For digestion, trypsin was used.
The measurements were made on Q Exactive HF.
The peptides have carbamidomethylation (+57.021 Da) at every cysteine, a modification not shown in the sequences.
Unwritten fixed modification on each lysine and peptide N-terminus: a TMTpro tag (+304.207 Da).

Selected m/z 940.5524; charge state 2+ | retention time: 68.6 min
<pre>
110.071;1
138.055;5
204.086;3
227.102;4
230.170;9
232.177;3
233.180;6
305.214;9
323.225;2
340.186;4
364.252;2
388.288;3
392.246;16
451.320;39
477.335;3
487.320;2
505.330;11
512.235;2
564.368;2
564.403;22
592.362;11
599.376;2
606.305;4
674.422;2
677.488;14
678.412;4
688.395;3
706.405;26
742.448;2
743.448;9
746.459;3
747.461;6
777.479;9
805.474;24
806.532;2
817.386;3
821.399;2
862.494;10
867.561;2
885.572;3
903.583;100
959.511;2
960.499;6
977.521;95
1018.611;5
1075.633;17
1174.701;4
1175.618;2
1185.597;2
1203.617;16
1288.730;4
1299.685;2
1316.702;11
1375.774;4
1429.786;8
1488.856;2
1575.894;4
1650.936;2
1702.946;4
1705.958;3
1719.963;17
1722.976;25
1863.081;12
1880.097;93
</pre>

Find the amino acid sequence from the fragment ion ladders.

From precursor m/z 940.5524 and charge 2+, the neutral mass comes to 1879.090 Da.

y series read C-terminus first; origin at water plus a proton (19.018):
y1 451.320: +432.302 = K(+304.21)
y2 564.403: +113.083 = L/I
y3 677.488: +113.085 = L/I
y4 806.532: +129.044 = E
y5 903.583: +97.051 = P
y6 1018.611: +115.028 = D
y7 1075.633: +57.022 = G
y8 1174.701: +99.068 = V
y10 1375.774: +201.073 = maybe N + S; order not shown
y11 1488.856: +113.082 = L/I
Whole peptide (MH+) minus the last y ion: 391.24 = S with the terminal +304.21

b series from the N-terminal end, starting value H+ (1.007):
b1 392.246: +391.239 = S with the terminal +304.21
b2 505.330: +113.084 = L/I
b3 592.362: +87.032 = S
b4 706.405: +114.043 = N
b5 805.474: +99.069 = V
b6 862.494: +57.020 = G
b7 977.521: +115.027 = D
b9 1203.617: +226.096 = maybe E + P; order not shown
b10 1316.702: +113.085 = L/I
b11 1429.786: +113.084 = L/I
Last b ion to MH+ minus water: 432.30 = K(+304.21)

SLSNVGDPEIIK is the matched peptide, and its calculated mass is 1879.091 Da. The steps do not tell L from I, so the letters chosen there are not shown by the ladders.

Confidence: 0.99
Fragment annotation: 903.583 = y5; 977.521 = b7; 1880.097 = precursor; 451.320 = y1; 706.405 = b4; 805.474 = b5; 564.403 = y2; 1075.633 = y7; 1203.617 = b9; 392.246 = b1; 677.488 = y3; 505.330 = b2; 1316.702 = b10; 592.362 = b3; 862.494 = b6; 305.214 = intact tag; 777.479 = a5; 1429.786 = b11; 960.499 = b7-NH3; 1018.611 = y6; 1174.701 = y8; 1375.774 = y10; 340.186 = int. PEI; 227.102 = int. PE; 678.412 = a4; 477.335 = a2; 885.572 = y5-H2O; 688.395 = y10++; 1488.856 = y11; 364.252 = a1; 806.532 = y4; 959.511 = b7-H2O; 1175.618 = a9; 487.320 = b2-H2O; 564.368 = a3; 1185.597 = b9-H2O; 1299.685 = b10-NH3